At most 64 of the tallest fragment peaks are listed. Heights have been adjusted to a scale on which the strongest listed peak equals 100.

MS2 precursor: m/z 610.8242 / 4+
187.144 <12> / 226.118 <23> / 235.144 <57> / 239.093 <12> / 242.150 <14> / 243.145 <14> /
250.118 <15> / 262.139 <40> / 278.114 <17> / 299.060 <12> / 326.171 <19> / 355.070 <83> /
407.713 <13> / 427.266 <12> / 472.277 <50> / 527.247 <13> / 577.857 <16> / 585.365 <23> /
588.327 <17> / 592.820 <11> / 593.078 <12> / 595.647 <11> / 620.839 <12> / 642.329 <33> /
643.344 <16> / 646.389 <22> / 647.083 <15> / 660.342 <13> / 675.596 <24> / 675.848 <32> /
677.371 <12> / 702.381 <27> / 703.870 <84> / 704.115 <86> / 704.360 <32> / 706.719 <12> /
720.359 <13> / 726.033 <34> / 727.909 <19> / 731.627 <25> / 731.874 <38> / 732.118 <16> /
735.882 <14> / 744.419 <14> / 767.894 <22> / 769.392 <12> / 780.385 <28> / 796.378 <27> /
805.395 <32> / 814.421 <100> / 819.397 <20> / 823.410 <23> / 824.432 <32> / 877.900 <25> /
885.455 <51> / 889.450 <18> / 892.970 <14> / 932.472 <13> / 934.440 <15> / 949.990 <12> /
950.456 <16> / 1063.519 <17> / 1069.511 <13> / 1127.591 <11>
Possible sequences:
1. EFVRQYYTLLNKAPEYLHR (probable, 90%)
Formula: C114H170N30O30 | Error: -0.9 ppm | Matched intensity: 22% | Bonds covered: 8 of 18 | Protein match: Ras GTPase-activating protein-binding protein 2 (G3bp2, P97379) | Protein positions: 14-32 | Species: Mus musculus | Precursor neutral mass: 2439.268 Da | Order not fixed by the main ion series: E1-Q5, T8-L9, N11-K12, P14-E15, Y16-R19
Identified fragments: y6²⁺ 407.713 | LNKA internal 427.266 | y4 588.327 | y10²⁺ 620.839 | b5-H2O 642.329 | b5 660.342 | y12²⁺ 727.909 | b6-H2O 805.395 | y6 814.421 | b6 823.410 | y7 885.455 | b8-H2O 1069.511 | y9 1127.591

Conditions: Species sampled: Mus musculus. Experimental condition: strain: NRAS-mutated mouse melanoma cells; material: cultured melanoma cells; medium: HAM F-12 with 10% fetal bovine serum; extract: anti-ARAF immunoprecipitation, on-bead tryptic digest. Digestion enzyme: trypsin. For these measurements the instrument was Q Exactive HF-X and fragmentation was done by HCD.